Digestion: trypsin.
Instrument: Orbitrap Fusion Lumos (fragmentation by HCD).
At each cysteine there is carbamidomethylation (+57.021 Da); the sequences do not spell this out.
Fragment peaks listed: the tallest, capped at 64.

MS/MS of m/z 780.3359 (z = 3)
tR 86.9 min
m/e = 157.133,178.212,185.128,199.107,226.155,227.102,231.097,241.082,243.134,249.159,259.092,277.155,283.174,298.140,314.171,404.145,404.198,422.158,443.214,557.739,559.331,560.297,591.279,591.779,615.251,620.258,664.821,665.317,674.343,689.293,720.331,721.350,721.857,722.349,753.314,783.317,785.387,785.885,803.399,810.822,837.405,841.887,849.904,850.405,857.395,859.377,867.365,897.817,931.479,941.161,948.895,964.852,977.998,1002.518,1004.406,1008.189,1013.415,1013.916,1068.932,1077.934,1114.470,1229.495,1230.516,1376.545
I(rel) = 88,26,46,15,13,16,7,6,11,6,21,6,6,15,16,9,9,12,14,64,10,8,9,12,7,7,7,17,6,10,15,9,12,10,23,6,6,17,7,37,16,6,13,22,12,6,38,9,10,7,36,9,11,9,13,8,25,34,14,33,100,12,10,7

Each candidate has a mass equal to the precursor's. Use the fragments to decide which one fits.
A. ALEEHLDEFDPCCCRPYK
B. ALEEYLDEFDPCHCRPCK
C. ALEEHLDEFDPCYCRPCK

(B)

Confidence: almost certain
Annotation: 157.133: a2+, 185.128: b2+, 231.097: int EE-CO, 241.082: int EE-H2O, 243.134: int LE, 249.159: int YL-CO, 259.092: int EE, 277.155: int YL, 314.171: b3+, 404.145: int EEY-H2O, 404.198: y3+, 422.158: int EEY, 443.214: b4+, 557.739: y8++, 560.297: y4+, 615.251: y9++, 720.331: y5+, 753.314: y11++, 810.822: y12++, 857.395: y6+, 867.365: y13++, 948.895: y14++, 1004.406: y15-H2O++, 1013.415: y15++, 1013.916: y15++ isotope, 1068.932: y16-H2O++, 1077.934: y16++, 1114.470: y8+, 1229.495: y9+